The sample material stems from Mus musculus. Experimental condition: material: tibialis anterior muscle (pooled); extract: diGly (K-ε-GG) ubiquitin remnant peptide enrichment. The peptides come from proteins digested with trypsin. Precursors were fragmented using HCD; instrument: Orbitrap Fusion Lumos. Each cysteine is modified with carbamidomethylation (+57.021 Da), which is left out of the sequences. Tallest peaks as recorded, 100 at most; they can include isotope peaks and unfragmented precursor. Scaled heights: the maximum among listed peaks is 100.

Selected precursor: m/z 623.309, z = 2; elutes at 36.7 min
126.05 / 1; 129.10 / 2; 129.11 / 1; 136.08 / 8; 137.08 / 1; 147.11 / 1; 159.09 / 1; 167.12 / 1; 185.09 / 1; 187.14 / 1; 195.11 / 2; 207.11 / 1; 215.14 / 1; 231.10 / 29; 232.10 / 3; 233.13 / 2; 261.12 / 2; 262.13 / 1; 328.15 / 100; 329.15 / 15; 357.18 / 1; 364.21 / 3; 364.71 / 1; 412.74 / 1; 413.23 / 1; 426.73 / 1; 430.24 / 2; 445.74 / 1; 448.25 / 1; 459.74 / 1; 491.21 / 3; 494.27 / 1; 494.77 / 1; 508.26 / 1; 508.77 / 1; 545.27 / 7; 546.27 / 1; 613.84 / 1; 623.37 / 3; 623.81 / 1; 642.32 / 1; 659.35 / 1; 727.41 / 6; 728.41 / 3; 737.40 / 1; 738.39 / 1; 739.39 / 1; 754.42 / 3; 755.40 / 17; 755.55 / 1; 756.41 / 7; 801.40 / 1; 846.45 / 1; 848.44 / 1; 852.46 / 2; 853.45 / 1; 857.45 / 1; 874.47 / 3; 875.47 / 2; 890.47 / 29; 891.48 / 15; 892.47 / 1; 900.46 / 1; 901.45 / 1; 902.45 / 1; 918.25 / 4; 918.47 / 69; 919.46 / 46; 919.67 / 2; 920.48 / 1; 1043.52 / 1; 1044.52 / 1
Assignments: 231.10 [y2 +PD], 328.15 [y3 +P], 491.21 [y4 +Y], 1043.52 [y9], 430.24 [b4], 545.27 [b5 +D], 642.32 [b6 +P], 755.40 [b7 +I], 918.47 [b8 +Y], 459.74 [b8++], 508.26 [b9++ +P], 185.09 [b2-H2O], 737.40 [b7-H2O], 900.46 [b8-H2O], 727.41 [a7], 890.47 [a8], 167.12 [internal PP-CO], 195.11 [internal PP], 233.13 [internal YP-CO], 261.12 [internal YP], 136.08 [imm. Y], 137.08 [imm. Y M+1], 232.10 [y2 M+1], 262.13 [internal YP M+1], 329.15 [y3 M+1], 508.77 [b9++ M+1], 546.27 [b5 M+1], 728.41 [a7 M+1], 756.41 [b7 M+1], 891.48 [a8 M+1], 919.46 [b8 M+1], 920.48 [b8 M+2], 1044.52 [y9 M+1]
Leading candidate: TTARDPIYPPD (99%)
Modifications: none; Elemental formula: C55H84N14O19; Explained intensity: 89%; Source protein: Titin (Ttn, A2ASS6); Taxon: Mus musculus